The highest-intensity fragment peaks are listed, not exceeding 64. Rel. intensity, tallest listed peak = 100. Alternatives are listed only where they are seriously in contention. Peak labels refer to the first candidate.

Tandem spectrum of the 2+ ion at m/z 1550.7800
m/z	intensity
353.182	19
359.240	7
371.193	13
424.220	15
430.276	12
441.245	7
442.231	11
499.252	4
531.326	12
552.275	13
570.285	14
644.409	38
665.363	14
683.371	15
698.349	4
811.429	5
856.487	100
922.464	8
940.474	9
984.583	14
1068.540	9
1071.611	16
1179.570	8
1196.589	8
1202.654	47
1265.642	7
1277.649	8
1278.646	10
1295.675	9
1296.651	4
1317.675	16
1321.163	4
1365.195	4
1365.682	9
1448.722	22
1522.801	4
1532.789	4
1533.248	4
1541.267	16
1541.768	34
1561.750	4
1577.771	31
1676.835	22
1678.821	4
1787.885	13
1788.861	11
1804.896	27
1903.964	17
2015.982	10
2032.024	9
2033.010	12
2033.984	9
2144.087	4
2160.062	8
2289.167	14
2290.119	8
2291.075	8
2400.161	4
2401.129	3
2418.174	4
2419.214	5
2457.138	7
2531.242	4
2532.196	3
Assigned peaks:
b3-H2O+ 353.182
y3+ 359.240
b3+ 371.193
b4-H2O+ 424.220
y4+ 430.276
internal LQAQ 441.245
b4+ 442.231
internal QLQE 499.252
y5+ 531.326
b5-H2O+ 552.275
b5+ 570.285
y6+ 644.409
b6-H2O+ 665.363
b6+ 683.371
b7+ 811.429
y8+ 856.487
b8-H2O+ 922.464
b8+ 940.474
y9+ 984.583
b9+ 1068.540
y10+ 1071.611
b10-NH3+ 1179.570
b10+ 1196.589
y11+ 1202.654
y22++ 1265.642
b11-H2O+ 1277.649
b11-NH3+ 1278.646
b11+ 1295.675
y12+ 1317.675
y23-NH3++ 1321.163
y24++ 1365.195
y13+ 1448.722
b13+ 1522.801
p-H2O++ 1541.267
p-NH3++ 1541.768
y14+ 1577.771
y15+ 1676.835
y16-NH3+ 1787.885
y16+ 1804.896
y17+ 1903.964
y18+ 2032.024
y19+ 2160.062
y21-NH3+ 2400.161
Best match: ELQAQLQEQQVQVEMDMSKPDLTAALR picked at isotope +1 - probable
Mods: none
Elemental formula: C130H219N37O46S2
Intensity explained: 83%
Backbone bonds with an ion: 21 of 26
Species: Homo sapiens
Order not fixed by the main ion series: E1-Q3, P20-D21, A25-R27

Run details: Source organism: Homo sapiens. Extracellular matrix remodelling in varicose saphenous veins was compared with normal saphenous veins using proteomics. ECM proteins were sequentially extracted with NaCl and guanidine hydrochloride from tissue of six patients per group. Sample details: material: saphenous vein tissue; clinical group: varicose vein; extract: 4 M guanidine hydrochloride extract. Digestion was done with trypsin. Spectra were acquired by HCD fragmentation.